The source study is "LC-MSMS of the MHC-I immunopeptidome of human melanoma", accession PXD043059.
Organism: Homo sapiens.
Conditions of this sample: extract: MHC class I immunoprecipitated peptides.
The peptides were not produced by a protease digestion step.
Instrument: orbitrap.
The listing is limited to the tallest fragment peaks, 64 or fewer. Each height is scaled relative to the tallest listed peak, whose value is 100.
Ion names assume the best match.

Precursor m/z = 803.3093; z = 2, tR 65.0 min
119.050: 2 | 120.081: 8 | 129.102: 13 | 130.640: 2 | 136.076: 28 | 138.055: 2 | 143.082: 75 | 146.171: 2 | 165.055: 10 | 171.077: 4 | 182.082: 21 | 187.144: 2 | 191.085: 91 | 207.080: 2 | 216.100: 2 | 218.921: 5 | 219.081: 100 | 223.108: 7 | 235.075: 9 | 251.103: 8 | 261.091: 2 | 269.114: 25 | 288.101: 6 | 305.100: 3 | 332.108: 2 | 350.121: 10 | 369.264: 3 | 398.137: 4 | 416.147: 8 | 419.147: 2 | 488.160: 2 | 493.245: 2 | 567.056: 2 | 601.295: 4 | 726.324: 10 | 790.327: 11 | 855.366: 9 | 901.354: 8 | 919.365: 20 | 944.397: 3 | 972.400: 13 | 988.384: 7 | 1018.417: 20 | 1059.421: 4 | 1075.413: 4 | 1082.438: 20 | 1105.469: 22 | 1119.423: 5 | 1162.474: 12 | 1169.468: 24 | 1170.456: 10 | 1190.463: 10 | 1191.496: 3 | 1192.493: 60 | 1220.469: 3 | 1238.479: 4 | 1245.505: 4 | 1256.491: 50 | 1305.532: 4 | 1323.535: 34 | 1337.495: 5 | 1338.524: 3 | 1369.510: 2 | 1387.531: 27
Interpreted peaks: 182.082 y_1; 269.114 y_2; 416.147 y_3; 790.327 y_6; 919.365 y_7; 1082.438 y_8; 1169.468 y_9; 1256.491 y_10; 1387.531 y_11; 219.081 b_2; 350.121 b_3; 972.400 b_8; 1059.421 b_9; 1190.463 b_10; 1337.495 b_11; 251.103 y_2-H2O; 398.137 y_3-H2O; 726.324 y_6-CH4SO; 855.366 y_7-CH4SO; 901.354 y_7-H2O; 1105.469 y_9-CH4SO; 1192.493 y_10-CH4SO; 1238.479 y_10-H2O; 1323.535 y_11-CH4SO; 1369.510 y_11-H2O; 332.108 b_3-H2O; 419.147 b_4-H2O; 191.085 a_2; 944.397 a_8; 1162.474 a_10; 207.080 internal-M(ox)S-CO; 235.075 internal-M(ox)S; 136.076 Imm-Y
First choice: SMMSSYERSMM(ox)SY (prob. 0.99)
Modifications: oxidation on M11 | Calculated monoisotopic mass: 1604.5979 Da | Error: +3.8 ppm | Backbone bonds with an ion: 11 of 12 | Source protein: Protein SON (SON, P18583) | Organism: Homo sapiens